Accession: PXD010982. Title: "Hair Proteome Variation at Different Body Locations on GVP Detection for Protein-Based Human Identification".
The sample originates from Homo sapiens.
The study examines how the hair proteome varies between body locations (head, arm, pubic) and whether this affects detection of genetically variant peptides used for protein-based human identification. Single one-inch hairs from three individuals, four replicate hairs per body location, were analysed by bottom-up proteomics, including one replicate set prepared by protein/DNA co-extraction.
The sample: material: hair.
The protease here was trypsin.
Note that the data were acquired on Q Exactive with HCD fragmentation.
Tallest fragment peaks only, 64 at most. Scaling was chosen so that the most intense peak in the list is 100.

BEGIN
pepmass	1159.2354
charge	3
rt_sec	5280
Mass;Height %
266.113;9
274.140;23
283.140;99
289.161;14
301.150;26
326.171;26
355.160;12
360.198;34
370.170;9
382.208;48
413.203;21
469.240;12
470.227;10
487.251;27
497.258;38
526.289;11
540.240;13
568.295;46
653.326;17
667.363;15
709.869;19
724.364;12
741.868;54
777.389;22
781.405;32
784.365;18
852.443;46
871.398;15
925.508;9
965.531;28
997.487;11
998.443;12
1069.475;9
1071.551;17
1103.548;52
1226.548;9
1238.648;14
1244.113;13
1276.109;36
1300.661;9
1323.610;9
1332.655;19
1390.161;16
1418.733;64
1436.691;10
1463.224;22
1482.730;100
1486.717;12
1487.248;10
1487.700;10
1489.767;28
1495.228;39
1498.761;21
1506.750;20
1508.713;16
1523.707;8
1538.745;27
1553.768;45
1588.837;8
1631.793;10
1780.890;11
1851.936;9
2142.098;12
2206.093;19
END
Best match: NVSVSPIDIGC[Carbamidomethyl]QPGAEANIAPM[Oxidation]C[Carbamidomethyl]LLANVAHANR, probability 98%
Modifications: carbamidomethylation on C11, oxidation on M22 and carbamidomethylation on C23 | Calculated mass: 3474.6806 Da | Intensity explained: 83% | Bonds covered: 21 of 32 | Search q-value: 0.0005 | Neutral mass: 3474.684 Da
Fragment matches: 1482.730 y13, 283.140 b3-H2O, 1418.733 y13-CH4SO, 741.868 y13++, 1103.548 y21++, 382.208 b4-H2O, 852.443 y8, 568.295 y5, 1553.768 y14, 1495.228 y28++, 497.258 y4, 1276.109 y24++, 360.198 y3, 781.405 y7, 965.531 y9, 1489.767 y14-CH4SO, 487.251 b5, 1538.745 y29++, 326.171 PID internal, 301.150 b3, 274.140 SVS internal, 777.389 y14++, 1463.224 y28-CH4SO++, 413.203 SPID internal, 1506.750 y29-CH4SO++, 709.869 y13-CH4SO++, 1332.655 y25++, 2206.093 y21, 1071.551 y21-CH4SO++, 1390.161 y26++, 667.363 y6, 1238.648 y11, 289.161 y2, 540.240 PGAEAN internal, 1486.717 y28-NH3++, 469.240 b5-H2O, 355.160 PGAE internal, 2142.098 y21-CH4SO, 1780.890 y16, 1631.793 y31++, 470.227 b5-NH3, 1851.936 y17, 925.508 b9